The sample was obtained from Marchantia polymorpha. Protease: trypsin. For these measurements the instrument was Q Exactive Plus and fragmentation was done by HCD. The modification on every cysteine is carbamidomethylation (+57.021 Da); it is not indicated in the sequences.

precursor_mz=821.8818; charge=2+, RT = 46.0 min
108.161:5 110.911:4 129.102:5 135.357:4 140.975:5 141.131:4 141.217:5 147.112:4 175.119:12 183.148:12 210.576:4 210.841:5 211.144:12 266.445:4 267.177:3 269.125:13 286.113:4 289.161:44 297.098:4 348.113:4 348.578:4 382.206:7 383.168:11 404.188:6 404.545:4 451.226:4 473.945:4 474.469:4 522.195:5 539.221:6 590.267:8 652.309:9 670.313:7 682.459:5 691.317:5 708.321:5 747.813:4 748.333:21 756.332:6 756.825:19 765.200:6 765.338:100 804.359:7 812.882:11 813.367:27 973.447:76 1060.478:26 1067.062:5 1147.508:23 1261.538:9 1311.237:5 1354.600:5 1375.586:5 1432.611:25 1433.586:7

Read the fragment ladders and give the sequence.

From precursor m/z 821.8818 and charge 2+, the neutral mass comes to 1641.749 Da.

Reading the y ions from the C-terminus, with water plus a proton (19.018) as the start:
y1 175.119: +156.101 = R
y2 289.161: +114.042 = N
y3 404.188: +115.027 = D
y4 590.267: +186.079 = W
y5 691.317: +101.050 = T
y6 748.333: +57.016 = G
y8 973.447: +225.114 = a gap consistent with P + Q
y9 1060.478: +87.031 = S
y10 1147.508: +87.030 = S
y12 1375.586: +228.078 = a gap consistent with M + P, or N + N
y13 1432.611: +57.025 = G
Difference between MH+ and the last y ion: 210.15 = a gap consistent with L/I + P

Reading from the N-terminal end, the b series starts at a proton (1.007):
b2 211.144: +210.137 = a gap consistent with L/I + P
b4 382.206: +171.062 = a gap consistent with G + N
b 670.313: +288.107 = a gap consistent with C(+57.02) + K, or C(+57.02) + Q
b 1354.600: +684.287 = a gap, not read here
Between the last b ion and the whole peptide (MH+ - H2O): 270.15 = a gap consistent with N + R

Across the two ladders, b 382.206 to the complement of y 1375.586: 114.03 = N
Across the two ladders, b 382.206 to the complement of y 1147.508: 114.05 = N

Reading, N- to C-terminus: <gap 210.137>GNNSS<gap 225.114>GTWDNR (unresolved stretches are given as masses).

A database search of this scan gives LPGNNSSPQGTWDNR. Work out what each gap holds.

210.137 Da is LP, whose residues add up to 210.137.
225.114 Da is PQ, whose residues add up to 225.111.
The peptide's calculated mass is 1641.750 Da.

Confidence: near certain, 99%
What each peak is:
- y1, 175.119
- y2, 289.161
- y3, 404.188
- y4, 590.267
- y5, 691.317
- y6, 748.333
- y8, 973.447
- y9, 1060.478
- y10, 1147.508
- y12, 1375.586
- y13, 1432.611
- y14^2+, 765.338
- b2, 211.144
- b4, 382.206
- b7, 670.313
- b13, 1354.600
- y14-H2O^2+, 756.332
- y14-NH3^2+, 756.825
- b7-H2O, 652.309
- a2, 183.148
- precursor-H2O^2+, 812.882
- precursor-NH3^2+, 813.367
- int(PGN), 269.125
- int(GNN), 286.113
- int(PGNN), 383.168